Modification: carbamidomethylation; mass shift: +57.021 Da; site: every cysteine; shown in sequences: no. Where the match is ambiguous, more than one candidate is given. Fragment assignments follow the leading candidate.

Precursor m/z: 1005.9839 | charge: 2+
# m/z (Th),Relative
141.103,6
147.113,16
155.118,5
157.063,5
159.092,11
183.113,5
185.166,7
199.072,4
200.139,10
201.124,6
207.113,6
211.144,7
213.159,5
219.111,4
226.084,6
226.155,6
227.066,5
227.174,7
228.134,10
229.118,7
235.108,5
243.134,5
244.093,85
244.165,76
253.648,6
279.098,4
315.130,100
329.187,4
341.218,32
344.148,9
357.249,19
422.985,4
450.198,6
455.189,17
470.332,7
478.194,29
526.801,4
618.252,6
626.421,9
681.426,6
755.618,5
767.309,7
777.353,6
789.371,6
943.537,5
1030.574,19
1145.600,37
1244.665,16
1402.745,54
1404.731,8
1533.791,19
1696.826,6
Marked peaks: 147.113 y1, 244.165 y2, 357.249 y3, 470.332 y4, 626.421 y6, 943.537 y8, 1030.574 y9, 1145.600 y10, 1244.665 y11, 1402.745 y13, 1533.791 y14, 1696.826 y15, 244.093 b2, 315.130 b3, 478.194 b4, 767.309 b7, 226.155 y2-H2O, 226.084 b2-H2O, 227.066 b2-NH3, 450.198 a4, 185.166 VL-CO internal, 207.113 AY-CO internal, 211.144 LP internal, 213.159 VL internal, 227.174 LL internal, 235.108 AY internal, 159.092 imm(W)
Peptide call: DQAYMSAVDSWMGVLLPK
Match confidence: very high, 99%
Elemental formula: C90H139N21O27S2
Calculated mass: 2009.9591 Da
Explained intensity: 76%
Source protein: Beta-galactosidase (NEMVEDRAFT_v1g167821, A7S8R3)
Protein positions: 145-162
Neutral mass: 2009.953 Da
Order not shown by the fragments: D1-Q2, S6-A7, W11-M12, G13-V14

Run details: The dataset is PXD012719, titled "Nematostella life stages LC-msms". The sample originates from Nematostella vectensis. Digest: trypsin. The spectra were recorded on Q Exactive. Fragment peaks have been charge-reduced to 1+ wherever their charge could be determined.